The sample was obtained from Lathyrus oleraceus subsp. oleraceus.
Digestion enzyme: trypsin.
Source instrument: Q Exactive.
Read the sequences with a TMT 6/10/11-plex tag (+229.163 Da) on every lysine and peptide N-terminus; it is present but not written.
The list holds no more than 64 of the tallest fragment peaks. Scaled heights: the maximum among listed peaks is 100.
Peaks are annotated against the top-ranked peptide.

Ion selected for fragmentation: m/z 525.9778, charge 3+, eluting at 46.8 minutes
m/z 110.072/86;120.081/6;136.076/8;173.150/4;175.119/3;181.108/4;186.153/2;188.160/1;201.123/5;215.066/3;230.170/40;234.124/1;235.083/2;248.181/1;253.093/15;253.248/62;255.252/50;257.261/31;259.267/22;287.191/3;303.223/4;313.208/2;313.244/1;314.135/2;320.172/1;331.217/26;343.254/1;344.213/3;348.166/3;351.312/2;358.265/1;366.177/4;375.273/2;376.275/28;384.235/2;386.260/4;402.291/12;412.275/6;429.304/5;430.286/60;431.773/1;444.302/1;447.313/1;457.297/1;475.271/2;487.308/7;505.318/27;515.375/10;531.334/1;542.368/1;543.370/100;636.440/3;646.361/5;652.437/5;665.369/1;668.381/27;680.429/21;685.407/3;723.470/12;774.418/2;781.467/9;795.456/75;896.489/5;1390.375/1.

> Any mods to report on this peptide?
None to report.

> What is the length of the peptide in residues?
9 amino acid residues.

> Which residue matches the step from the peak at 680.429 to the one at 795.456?
It works out to 115.027, which fits aspartate (D) (residue mass 115.027).

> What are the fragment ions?
543.370 -> b3, 110.072 -> imm H, 795.456 -> b5, 430.286 -> b2, 230.170 -> whole tag, 376.275 -> y1, 668.381 -> y3, 505.318 -> y2, 331.217 -> b1, 680.429 -> b4, 253.093 -> internal-HD, 402.291 -> a2, 515.375 -> a3, 781.467 -> y4, 136.076 -> imm Y, 487.308 -> y2-18, 412.275 -> b2-18, 652.437 -> a4, 896.489 -> y5, 366.177 -> internal-LHD, 303.223 -> a1, 358.265 -> y1-18

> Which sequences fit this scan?
TVLHDLYEK, 99%

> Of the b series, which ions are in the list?
b1, b2, b3, b4 and b5.

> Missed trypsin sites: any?
No missed sites.